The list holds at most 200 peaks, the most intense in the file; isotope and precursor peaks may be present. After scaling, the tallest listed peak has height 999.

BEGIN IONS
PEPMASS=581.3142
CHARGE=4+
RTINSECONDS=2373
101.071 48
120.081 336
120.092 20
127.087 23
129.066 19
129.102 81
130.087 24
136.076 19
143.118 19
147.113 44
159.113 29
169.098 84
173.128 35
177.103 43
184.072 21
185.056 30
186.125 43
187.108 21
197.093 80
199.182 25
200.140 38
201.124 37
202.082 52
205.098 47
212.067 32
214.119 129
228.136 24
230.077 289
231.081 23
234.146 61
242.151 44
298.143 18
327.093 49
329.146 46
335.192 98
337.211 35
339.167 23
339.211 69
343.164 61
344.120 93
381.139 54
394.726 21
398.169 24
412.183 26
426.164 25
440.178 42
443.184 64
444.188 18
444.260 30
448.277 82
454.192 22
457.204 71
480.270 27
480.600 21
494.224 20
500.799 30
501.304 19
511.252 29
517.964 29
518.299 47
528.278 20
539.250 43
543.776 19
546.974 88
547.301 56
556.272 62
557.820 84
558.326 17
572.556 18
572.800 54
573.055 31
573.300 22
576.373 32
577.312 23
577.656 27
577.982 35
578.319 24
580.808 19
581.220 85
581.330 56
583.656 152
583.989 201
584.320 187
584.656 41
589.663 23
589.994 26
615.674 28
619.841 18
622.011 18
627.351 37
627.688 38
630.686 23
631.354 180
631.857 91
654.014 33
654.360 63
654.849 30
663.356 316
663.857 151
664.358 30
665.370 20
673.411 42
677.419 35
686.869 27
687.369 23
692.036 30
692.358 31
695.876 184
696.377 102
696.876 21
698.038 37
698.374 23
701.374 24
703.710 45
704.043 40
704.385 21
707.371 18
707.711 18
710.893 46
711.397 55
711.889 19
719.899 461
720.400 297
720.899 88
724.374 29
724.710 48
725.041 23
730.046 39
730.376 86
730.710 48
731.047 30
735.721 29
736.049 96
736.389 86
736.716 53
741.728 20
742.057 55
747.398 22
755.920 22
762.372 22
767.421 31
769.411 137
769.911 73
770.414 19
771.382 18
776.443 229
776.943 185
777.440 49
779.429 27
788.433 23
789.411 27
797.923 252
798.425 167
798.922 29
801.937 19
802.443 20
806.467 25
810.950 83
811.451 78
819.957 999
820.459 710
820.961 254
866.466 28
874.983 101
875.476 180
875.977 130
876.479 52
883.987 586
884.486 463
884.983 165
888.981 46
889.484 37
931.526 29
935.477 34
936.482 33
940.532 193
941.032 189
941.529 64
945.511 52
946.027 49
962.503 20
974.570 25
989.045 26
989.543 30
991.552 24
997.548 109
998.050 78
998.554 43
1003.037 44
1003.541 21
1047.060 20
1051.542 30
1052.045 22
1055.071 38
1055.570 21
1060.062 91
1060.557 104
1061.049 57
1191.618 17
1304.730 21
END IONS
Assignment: VNDNLQSLISRFEETKLTSK
Assignment confidence: secure
Other candidates: n/a
Formula: C100H168N28O35 | Calculated monoisotopic mass: 2321.2227 Da | Cleavages seen: 17 of 19 | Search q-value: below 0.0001 | Protein: Chemotaxis methyl-accepting receptor HlyB-like 4HB MCP domain-containing protein (Celly_0932, F0RDL5) | Protein positions: 81-100 | Observed mass: 2321.228 Da
Peak identities:
101.07  Q immonium
120.08  F immonium
129.10  y1-H2O
130.09  y1-NH3
147.11  y1
173.13  SL-CO internal
186.13  a2
197.09  b2-NH3
200.14  NL-CO internal
201.12  SL internal
202.08  ND-CO internal
214.12  b2
228.14  NL internal
230.08  ND internal
231.08  ND internal 13C
234.15  y2
242.15  LQ internal
329.15  b3
335.19  y3
339.21  y6++
343.16  DNL internal
344.12  NDN internal
394.73  y7-H2O++
426.16  b4-NH3
443.18  b4
444.19  b4 13C
448.28  y4
457.20  NDNL internal
480.27  y12+++
480.60  y12+++ 13C
517.96  y13+++
518.30  y13+++ 13C
528.28  a5
539.25  b5-NH3
546.97  y14+++
556.27  b5
576.37  y5
589.66  y15+++
589.99  y15+++ 13C
619.84  y10++
627.35  y16+++
627.69  y16+++ 13C
654.85  y11-NH3++
663.36  y11++
663.86  y11++ 13C
664.36  y11++ 13C2
665.37  y17+++
677.42  y6
703.71  y18+++
704.04  y18+++ 13C
710.89  y12-H2O++
711.40  y12-H2O++ 13C
719.90  y12++
720.40  y12++ 13C
720.90  y12++ 13C2
741.73  y19+++
776.44  y13++
776.94  y13++ 13C
777.44  y13++ 13C2
806.47  y7
810.95  y14-H2O++
811.45  y14-H2O++ 13C
819.96  y14++
820.46  y14++ 13C
820.96  y14++ 13C2
874.98  y15-H2O++
875.48  y15-NH3++
875.98  y15-NH3++ 13C
876.48  y15-NH3++ 13C2
883.99  y15++
884.49  y15++ 13C
884.98  y15++ 13C2
931.53  y16-H2O++
940.53  y16++
941.03  y16++ 13C
941.53  y16++ 13C2
989.05  y17-NH3++
989.54  y17-NH3++ 13C
1055.07  y18++
1055.57  y18++ 13C

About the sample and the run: Organisms in this study: Cellulophaga lytica and Pseudosulfitobacter pseudonitzschiae. Sample details: material: cells from agar colonies; medium: RMAR agar (1.2% agar). Proteins were digested with trypsin. Instrument = Orbitrap Exploris 480; fragmentation = HCD.